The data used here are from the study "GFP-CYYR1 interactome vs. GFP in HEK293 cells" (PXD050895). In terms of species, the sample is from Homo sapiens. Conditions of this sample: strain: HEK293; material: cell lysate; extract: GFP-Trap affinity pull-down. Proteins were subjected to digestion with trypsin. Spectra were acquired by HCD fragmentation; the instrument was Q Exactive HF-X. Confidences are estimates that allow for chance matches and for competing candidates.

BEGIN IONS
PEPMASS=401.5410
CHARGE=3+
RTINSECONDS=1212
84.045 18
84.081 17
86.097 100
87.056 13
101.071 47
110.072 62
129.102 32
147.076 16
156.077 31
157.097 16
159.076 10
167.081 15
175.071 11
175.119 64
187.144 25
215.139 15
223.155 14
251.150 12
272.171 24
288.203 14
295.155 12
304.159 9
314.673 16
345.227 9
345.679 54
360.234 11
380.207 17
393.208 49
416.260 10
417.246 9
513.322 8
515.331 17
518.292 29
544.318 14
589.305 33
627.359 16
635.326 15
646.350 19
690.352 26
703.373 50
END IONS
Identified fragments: immonium E-H2O (84.045) | immonium L/I (86.097) | immonium H (110.072) | y1 (175.119) | a2 (223.155) | b2 (251.150) | y2 (304.159) | prec-CH4SO(3+) (380.207) | y5 (635.326)
Best hit: HLAVM(ox)PHPER, fairly confident, 90%
Modified residues: oxidation on M5
Organism: Homo sapiens
Order not shown by the fragments: H1-L2, A3-M5, P6-P8
Probable co-eluting peptide: VGQTIER [z=2] - b2 (157.097) | y3 (417.246) | y4 (518.292) | y5 (646.350) | y6 (703.373)